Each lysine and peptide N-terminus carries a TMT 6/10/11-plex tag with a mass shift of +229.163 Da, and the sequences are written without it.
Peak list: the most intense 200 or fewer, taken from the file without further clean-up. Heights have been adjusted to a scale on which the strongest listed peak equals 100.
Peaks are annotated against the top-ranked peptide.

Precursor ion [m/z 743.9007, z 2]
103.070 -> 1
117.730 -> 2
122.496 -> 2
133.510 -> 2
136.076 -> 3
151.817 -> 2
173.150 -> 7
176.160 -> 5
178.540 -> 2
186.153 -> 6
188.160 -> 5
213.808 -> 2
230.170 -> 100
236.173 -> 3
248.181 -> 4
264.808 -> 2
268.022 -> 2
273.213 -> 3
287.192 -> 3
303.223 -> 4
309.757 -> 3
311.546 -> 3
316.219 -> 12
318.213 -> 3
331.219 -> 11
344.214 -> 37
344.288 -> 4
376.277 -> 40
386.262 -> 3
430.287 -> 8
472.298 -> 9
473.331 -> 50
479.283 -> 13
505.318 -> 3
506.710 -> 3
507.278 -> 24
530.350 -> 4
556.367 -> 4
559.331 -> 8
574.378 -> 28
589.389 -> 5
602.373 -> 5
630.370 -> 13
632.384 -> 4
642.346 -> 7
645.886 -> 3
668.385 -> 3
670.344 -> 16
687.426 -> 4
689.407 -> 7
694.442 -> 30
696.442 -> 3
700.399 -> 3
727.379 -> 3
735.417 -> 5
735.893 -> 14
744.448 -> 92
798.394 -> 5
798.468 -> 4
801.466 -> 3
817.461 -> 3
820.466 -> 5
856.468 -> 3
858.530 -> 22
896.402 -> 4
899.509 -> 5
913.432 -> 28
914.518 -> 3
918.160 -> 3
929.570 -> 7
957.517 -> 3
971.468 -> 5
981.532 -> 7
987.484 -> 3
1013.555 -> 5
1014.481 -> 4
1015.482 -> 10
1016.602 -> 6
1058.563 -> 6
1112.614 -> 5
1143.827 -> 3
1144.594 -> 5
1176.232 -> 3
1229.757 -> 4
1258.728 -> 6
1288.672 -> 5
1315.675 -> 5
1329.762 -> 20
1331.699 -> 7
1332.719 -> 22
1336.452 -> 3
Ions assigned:
136.076 → immonium Y
230.170 → whole tag
316.219 → a1
344.214 → b1
376.277 → y1
473.331 → y2
479.283 → a2
507.278 → b2
556.367 → y3-18
574.378 → y3
642.346 → a3
670.344 → b3
689.407 → y4
798.394 → b4
817.461 → y5
896.402 → b5-17
913.432 → b5
1014.481 → b6
Candidates, best first:
- NYYQDTPK (prob. 0.99)
Modified residues: only the fixed ones | Molecular formula: C62[13C]8H105N13[15N]2O20 | Precursor error: -0.1 ppm | Matched intensity: 44% | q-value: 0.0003 | Observed mass: 1485.787 Da

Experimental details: Taxonomy: Canis lupus familiaris. Sample conditions: strain: MDCK-II. Protease used: trypsin. The experiment used Orbitrap Fusion Lumos as its mass spectrometer.